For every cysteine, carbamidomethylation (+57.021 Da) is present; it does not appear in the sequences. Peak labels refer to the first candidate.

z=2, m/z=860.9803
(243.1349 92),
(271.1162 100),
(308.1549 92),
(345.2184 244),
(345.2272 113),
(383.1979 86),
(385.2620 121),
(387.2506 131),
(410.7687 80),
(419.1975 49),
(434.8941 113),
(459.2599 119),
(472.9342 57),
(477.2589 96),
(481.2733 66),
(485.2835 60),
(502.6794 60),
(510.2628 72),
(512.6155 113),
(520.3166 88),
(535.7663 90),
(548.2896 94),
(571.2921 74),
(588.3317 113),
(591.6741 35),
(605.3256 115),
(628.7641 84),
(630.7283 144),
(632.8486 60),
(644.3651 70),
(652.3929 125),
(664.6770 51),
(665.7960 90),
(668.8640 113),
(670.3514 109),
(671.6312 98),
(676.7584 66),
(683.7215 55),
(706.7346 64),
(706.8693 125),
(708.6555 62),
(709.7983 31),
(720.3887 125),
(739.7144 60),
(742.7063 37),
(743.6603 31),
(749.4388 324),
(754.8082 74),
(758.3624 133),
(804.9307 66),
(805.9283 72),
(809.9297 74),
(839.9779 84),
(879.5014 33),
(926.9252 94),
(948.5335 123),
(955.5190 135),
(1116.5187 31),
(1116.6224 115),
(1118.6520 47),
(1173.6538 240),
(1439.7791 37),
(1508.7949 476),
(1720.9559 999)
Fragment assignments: 345.23 is y3 | 605.33 is b6 | 652.39 is y6 | 668.86 is y13²⁺ | 749.44 is y7 | 948.53 is y9 | 1116.62 is y11 | 1173.65 is y12 | 1508.79 is y15 | 1720.96 is precursor
Suggested sequence: IVATYGPAAQPHAVAVR
Estimated confidence: 99%
Other contenders: none
PTMs: none
Formula: C78H125N23O21
Calculated mass: 1719.9420 Da
Matched intensity: 38%
Cleavages seen: 8 of 16
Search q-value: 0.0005
Observed mass: 1719.946 Da
Termini: one end was not made by the enzyme
Order not fixed by the main ion series: I1-V2, A3-T4, P7-A8, A9-Q10, H12-V14, A15-R17

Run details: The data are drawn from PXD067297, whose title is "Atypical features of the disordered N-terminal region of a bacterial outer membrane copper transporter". Sample source (organism): Caulobacter vibrioides NA1000. Sample conditions: strain: NA1000; medium: PYE. Enzymatic digestion was performed using trypsin. Which instrument? timsTOF Pro.